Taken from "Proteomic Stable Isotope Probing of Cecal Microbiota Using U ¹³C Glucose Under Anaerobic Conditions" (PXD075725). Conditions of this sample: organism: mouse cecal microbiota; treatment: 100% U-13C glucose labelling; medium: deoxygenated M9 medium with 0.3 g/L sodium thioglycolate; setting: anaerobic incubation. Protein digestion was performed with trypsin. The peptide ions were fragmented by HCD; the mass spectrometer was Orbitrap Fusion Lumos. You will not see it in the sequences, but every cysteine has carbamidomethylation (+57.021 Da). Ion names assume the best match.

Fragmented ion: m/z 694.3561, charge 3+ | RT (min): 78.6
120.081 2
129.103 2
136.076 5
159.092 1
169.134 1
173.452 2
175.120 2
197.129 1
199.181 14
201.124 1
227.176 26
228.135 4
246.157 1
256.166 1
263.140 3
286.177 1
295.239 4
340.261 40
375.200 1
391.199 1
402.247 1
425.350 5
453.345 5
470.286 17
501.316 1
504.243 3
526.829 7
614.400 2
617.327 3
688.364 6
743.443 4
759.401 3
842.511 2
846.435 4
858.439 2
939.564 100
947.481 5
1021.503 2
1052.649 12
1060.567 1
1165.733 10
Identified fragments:
175.12	y1
246.16	y2
375.20	y3
504.24	y4
617.33	y5
688.36	y6
759.40	y7
846.44	y8
947.48	y9
1060.57	y10
228.14	b2
391.20	b3
858.44	b8
1021.50	b9
136.08	imm Y
Peptide: LNYPEAVAYITSAALEEAR, probability 90%
Modified residues: none
Monoisotopic mass: 2080.0477 Da
Intensity explained: 15%
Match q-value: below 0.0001
Order not shown by the fragments: L1-N2, P4-A8